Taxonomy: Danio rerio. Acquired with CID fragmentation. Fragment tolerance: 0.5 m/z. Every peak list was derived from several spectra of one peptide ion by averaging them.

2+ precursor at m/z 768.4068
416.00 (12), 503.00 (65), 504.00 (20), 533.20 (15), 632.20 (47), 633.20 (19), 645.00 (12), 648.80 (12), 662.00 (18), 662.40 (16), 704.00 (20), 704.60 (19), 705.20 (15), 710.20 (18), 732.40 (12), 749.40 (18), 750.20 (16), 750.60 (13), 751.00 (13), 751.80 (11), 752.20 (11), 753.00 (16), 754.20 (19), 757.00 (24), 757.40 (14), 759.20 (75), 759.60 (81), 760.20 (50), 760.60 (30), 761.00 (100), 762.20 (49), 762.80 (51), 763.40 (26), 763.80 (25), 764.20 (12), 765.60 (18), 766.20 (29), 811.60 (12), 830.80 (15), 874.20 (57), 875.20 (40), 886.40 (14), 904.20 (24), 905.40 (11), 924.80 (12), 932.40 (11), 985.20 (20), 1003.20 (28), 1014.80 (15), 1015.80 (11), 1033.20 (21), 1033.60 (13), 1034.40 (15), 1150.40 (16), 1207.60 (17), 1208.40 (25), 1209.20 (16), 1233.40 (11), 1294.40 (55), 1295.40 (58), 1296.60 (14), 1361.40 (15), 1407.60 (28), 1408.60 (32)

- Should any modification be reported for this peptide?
  No, nothing to report.

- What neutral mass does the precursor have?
  1534.799 Da, calculated as (m/z − 1.00728) × 2.

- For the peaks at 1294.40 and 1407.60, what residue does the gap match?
  The separation is 113.20, consistent with leucine or isoleucine (L/I) at residue mass 113.08.

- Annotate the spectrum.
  {"416.00": "y3", "503.00": "y4", "504.00": "y4 isotope", "533.20": "b5", "632.20": "y5", "633.20": "y5 isotope", "645.00": "b6-NH3", "662.00": "b6", "759.20": "precursor-H2O++", "761.00": "y6", "874.20": "y7", "875.20": "y7 isotope", "904.20": "b8", "985.20": "y8-H2O", "1003.20": "y8", "1033.20": "b9", "1150.40": "y9", "1233.40": "b11", "1294.40": "y11", "1361.40": "b12", "1407.60": "y12"}

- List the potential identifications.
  {"KLSGFEIEESIQR": "99%"}

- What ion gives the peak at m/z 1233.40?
  The peak at m/z 1233.40 is assigned to b11, which represents the first 11 residues (KLSGFEIEESI), charge 1+.

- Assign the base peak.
  At m/z 761.00: y6, corresponding to the last 6 residues (EESIQR), charge 1+.

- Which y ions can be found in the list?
  y3, y4, y5, y6, y7, y8, y9, y11 and y12.

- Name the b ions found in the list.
  b5, b6, b8, b9, b11 and b12.